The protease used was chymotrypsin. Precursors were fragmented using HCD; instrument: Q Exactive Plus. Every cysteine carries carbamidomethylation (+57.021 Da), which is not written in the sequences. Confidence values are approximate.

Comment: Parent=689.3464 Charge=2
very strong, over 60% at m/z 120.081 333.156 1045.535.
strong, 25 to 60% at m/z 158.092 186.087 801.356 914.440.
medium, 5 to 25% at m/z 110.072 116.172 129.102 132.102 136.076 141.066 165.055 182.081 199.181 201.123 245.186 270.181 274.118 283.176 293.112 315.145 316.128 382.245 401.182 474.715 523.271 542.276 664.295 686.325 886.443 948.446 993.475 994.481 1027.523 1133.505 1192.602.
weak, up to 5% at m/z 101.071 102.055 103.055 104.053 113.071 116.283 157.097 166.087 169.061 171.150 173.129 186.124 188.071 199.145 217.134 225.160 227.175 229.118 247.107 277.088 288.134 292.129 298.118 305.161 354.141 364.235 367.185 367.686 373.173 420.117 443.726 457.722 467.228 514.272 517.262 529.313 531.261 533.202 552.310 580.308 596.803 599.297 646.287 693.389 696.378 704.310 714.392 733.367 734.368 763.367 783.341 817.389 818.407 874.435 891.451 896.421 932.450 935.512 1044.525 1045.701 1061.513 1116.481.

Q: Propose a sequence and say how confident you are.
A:
1) NAFPGKVCGSN(+0.98)LL: 95%

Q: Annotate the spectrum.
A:
120.081 → imm. F
132.102 → y1
158.092 → a2
169.061 → b2-NH3
186.087 → b2
186.124 → int GK
201.123 → int N(+0.98)L-CO
227.175 → y2-H2O
229.118 → int N(+0.98)L
245.186 → y2
283.176 → int PGK
305.161 → a3
315.145 → b3-H2O
316.128 → b3-NH3
333.156 → b3
373.173 → int GSN(+0.98)L
382.245 → int PGKV
420.117 → int CGSN(+0.98)
523.271 → y10 2+
542.276 → int PGKVC
596.803 → y11 2+
599.297 → int PGKVCG
646.287 → y6-H2O
664.295 → y6
696.378 → b7-H2O
714.392 → b7
763.367 → y7
1027.523 → y10-H2O
1045.535 → y10
1116.481 → b11-NH3
1133.505 → b11
1192.602 → y11

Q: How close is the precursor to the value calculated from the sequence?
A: The calculated m/z comes out at 689.3452, for an error of +1.7 ppm.

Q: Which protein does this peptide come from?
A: Myelin proteolipid protein (PLP1, P60201), residues 213 to 225.

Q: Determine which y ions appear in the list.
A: y1, y2, y6, y7, y10 and y11.